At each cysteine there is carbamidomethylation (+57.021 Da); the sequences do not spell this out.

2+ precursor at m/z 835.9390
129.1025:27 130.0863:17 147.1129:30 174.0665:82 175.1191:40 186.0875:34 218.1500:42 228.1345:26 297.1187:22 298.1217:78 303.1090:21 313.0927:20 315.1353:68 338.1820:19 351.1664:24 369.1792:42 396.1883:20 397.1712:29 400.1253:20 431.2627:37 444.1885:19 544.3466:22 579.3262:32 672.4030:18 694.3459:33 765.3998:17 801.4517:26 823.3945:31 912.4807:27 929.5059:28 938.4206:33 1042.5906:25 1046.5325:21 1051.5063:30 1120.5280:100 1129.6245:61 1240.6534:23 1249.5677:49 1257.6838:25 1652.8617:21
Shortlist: {"QGEVQSLQEQLNVAK": "high, 99%"}
Chemical formula: C70H119N21O26 | Explained intensity: 40% | Bond coverage: 11 of 14 | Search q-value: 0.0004 | Precursor neutral mass: 1669.863 Da | Order not shown by the fragments: Q1-G2, E3-V4, N12-V13
Fragment annotation:
y1-H2O	129.1025
y1-NH3	130.0863
y1	147.1129
b2	186.0875
y2	218.1500
internal VQ	228.1345
b3-H2O	297.1187
b4-H2O	396.1883
b4-NH3	397.1712
y4	431.2627
y5	544.3466
y6	672.4030
y7	801.4517
y8-NH3	912.4807
y8	929.5059
y9	1042.5906
y10	1129.6245
y11-NH3	1240.6534
y11	1257.6838

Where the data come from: Species in the dataset: Spodoptera frugiperda and Trichoplusia ni. Sample details: strain: Sf21; material: cells; extract: tryptic peptides, high pH reversed-phase prefractionated; method: MaxQuant Andromeda peak list, HCD FTMS. The peptides result from digestion with trypsin. Peaks come from MaxQuant's processed lists, in which most multiply charged fragments are given as 1+.